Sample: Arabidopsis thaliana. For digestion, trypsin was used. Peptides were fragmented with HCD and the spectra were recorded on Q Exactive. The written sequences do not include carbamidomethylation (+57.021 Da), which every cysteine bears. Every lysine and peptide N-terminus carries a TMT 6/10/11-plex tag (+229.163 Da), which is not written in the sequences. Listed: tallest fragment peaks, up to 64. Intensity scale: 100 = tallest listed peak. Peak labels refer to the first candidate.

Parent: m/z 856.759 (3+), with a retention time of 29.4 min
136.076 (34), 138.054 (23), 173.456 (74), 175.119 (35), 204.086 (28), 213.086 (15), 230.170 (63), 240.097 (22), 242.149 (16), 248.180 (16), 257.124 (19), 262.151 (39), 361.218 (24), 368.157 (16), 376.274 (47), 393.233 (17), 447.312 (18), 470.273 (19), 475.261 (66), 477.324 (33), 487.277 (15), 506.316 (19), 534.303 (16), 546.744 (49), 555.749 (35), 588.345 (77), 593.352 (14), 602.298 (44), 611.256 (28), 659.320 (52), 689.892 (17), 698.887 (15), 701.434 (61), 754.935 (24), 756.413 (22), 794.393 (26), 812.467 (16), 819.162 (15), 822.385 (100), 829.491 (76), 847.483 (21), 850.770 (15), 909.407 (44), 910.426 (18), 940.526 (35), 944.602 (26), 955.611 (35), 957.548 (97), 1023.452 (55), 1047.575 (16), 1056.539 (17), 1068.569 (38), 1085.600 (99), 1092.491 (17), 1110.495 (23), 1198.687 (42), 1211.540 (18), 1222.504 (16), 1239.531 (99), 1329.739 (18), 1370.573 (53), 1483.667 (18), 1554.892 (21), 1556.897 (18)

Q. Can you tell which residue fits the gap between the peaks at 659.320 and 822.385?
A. Spacing 163.065 -> tyrosine (Y), residue mass 163.063.

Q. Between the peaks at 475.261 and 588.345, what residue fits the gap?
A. The residue matching the gap of 113.084 is leucine or isoleucine (L/I), residue mass 113.084.

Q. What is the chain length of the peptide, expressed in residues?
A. 20 amino acid residues.

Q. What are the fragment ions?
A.
y1 +R	175.119
y2 +S	262.151
y3 +V	361.218
y4 +N	475.261
y5 +L	588.345
y6 +I	701.434
y7 +Q	829.491
y8 +Q	957.548
y9 +Q	1085.600
y10 +L	1198.687
y11 +M	1329.739
b2 +EQ	487.277
b3 +D	602.298
b4 +G	659.320
b5 +Y	822.385
b6 +S	909.407
b7 +N	1023.452
b8 +S	1110.495
b9 +E	1239.531
b10 +M	1370.573
b11 +L	1483.667
y7-NH3	812.467
y8-NH3	940.526
y8-H2O++	470.273
y9-NH3	1068.569
y9-H2O++	534.303
b8-H2O	1092.491
b9-NH3	1222.504
a5	794.393
a9	1211.540
internal LQ	242.149
internal QQ	257.124
immonium Y	136.076
intact tag	230.170

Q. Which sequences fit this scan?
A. EQDGYSNSEMLQQQILNVSR
Conf.: almost certain

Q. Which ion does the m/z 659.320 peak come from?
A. Peak m/z 659.320 -> b4: the first 4 residues (EQDG), charge 1+.

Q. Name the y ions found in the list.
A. y1, y2, y3, y4, y5, y6, y7, y8, y9, y10 and y11.

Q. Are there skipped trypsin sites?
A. None were missed.